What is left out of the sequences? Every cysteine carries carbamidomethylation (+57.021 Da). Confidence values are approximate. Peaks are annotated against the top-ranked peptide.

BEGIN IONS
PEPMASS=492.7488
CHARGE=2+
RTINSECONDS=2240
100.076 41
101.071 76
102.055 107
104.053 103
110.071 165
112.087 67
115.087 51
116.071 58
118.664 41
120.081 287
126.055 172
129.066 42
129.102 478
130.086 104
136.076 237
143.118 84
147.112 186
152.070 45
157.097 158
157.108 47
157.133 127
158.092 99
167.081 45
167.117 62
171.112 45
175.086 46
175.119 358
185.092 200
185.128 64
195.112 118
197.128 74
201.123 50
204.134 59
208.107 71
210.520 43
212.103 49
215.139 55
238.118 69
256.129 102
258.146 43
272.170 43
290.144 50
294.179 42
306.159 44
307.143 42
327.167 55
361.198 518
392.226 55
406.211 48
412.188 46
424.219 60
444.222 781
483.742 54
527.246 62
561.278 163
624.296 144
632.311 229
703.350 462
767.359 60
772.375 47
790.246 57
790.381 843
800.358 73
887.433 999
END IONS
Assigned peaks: y1 (175.119); y2 (361.198); y4 (561.278); y5 (632.311); y6 (703.350); y7 (790.381); y8 (887.433); y8^2 (444.222); b2 (195.112); b5 (424.219); b7 (624.296); y1-18 (157.108); y1-17 (158.092); y7-18 (772.375); b5-18 (406.211); a2 (167.117); p-18^2 (483.742); internal-PS-28 (157.097); internal-PS-18 (167.081); internal-PS (185.092); internal-PSA-18 (238.118); internal-PSA (256.129); internal-PSAA (327.167); internal-PSAAAE (527.246); Imm-E (102.055); Imm-R-17 (112.087)
Candidate sequences:
1. PPSAAAEWR: very strong, 99%
Molecular formula: C44H65N13O13
Explained intensity: 63%
Cleavages seen: 7 of 8
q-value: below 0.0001
Stretches of unproven order: A6-E7

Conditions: The biological material was derived from Marchantia polymorpha. Sample details: run type: fraction series; material: thallus with rhizoids; pooled conditions: Tak-1, Tak-2, Mpfer-1, Mpmri-1; extract: strong cation exchange fractionation; fraction: SCX fraction 8. The proteins were cleaved with trypsin. MS2 spectra: HCD, acquired on Q Exactive Plus.